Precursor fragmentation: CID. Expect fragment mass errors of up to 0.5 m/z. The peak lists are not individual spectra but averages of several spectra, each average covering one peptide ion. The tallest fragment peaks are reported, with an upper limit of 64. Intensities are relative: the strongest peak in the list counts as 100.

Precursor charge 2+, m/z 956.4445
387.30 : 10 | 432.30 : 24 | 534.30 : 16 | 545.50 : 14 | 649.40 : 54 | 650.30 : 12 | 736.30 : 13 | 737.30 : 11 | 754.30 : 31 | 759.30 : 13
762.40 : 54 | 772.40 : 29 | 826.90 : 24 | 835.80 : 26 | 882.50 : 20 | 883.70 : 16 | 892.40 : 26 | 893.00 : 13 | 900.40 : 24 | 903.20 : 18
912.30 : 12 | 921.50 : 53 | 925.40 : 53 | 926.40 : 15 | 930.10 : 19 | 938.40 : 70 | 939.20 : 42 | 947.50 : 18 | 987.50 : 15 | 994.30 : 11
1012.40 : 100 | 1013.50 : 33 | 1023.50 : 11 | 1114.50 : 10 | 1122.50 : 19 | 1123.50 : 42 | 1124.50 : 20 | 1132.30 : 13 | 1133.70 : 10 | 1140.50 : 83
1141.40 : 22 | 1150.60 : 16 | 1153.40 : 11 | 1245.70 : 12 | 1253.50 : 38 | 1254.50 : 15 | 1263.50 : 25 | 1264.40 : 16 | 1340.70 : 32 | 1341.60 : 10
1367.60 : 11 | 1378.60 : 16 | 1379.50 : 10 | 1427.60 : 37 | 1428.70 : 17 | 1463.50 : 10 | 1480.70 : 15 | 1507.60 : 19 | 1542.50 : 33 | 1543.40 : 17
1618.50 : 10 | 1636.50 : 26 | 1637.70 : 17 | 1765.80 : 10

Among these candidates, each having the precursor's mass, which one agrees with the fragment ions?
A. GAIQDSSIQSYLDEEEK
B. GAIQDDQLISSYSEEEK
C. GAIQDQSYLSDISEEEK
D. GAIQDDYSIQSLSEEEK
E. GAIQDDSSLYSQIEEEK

A - GAIQDSSIQSYLDEEEK. In terms of matched b and y ions, the counts are 21 for A, 9 for B, 10 for C, 9 for D and 9 for E.

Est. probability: 0.99
Ions assigned: 534.30 -> y4 | 649.40 -> y5 | 650.30 -> y5 isotope | 754.30 -> b8-H2O | 762.40 -> y6 | 772.40 -> b8 | 835.80 -> y14++ | 882.50 -> b9-H2O | 892.40 -> y15++ | 900.40 -> b9 | 925.40 -> y7 | 926.40 -> y7 isotope | 947.50 -> parent-H2O++ | 987.50 -> b10 | 994.30 -> y8-H2O | 1012.40 -> y8 | 1013.50 -> y8 isotope | 1122.50 -> y9-H2O or a11 | 1140.50 -> y9 | 1141.40 -> y9 isotope | 1150.60 -> b11 | 1245.70 -> b12-H2O | 1253.50 -> y10 | 1254.50 -> y10 isotope | 1263.50 -> b12 | 1264.40 -> b12 isotope | 1340.70 -> y11 | 1341.60 -> y11 isotope | 1378.60 -> b13 | 1379.50 -> b13 isotope | 1427.60 -> y12 | 1428.70 -> y12 isotope | 1507.60 -> b14 | 1542.50 -> y13 | 1543.40 -> y13 isotope | 1636.50 -> b15 | 1637.70 -> b15 isotope | 1765.80 -> b16